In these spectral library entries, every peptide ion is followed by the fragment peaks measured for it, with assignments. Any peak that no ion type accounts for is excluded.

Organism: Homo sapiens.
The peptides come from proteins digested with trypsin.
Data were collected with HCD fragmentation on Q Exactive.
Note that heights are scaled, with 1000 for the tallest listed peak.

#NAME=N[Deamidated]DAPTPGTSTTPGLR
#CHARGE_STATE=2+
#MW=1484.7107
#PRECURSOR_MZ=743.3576
peak_mz	I	annotation
175.1180	116	y1+
231.0595	398	b2+
302.0964	147	b3+
353.1772	118	internal PTPG
442.2740	199	y4+
484.7603	182	y10-H2O++
493.7649	663	y10++
731.3946	162	y7+
832.4427	118	y8+
889.4662	201	y9+
986.5201	1000	y10+
1087.5532	133	y11+
1184.6041	136	y12+
ID confidence: secure

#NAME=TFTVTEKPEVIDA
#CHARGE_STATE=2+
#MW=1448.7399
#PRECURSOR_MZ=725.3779
peak_mz	I	annotation
102.0552	45	immonium E
120.0809	202	immonium F
173.1285	178	internal TV-CO
183.1122	43	internal TV-H2O
187.0716	98	y2-H2O+
201.1232	134	internal TV
205.0818	305	y2+
221.1282	1000	a2+
227.1022	117	internal PE
229.1184	135	internal EV
249.1230	409	b2+
326.1709	223	internal PEV
332.1600	281	b3-H2O+
350.1710	176	b3+
359.1934	47	internal TEK
431.2261	103	b4-H2O+
439.2560	97	internal PEVI
454.2650	77	internal KPEV
554.2813	87	internal PEVID
643.3281	152	y6+
771.4286	56	y7+
1001.5139	100	y9+
1132.5824	49	b10+
1201.6246	48	y11+
1202.6256	57	y11+ 13C
ID confidence: secure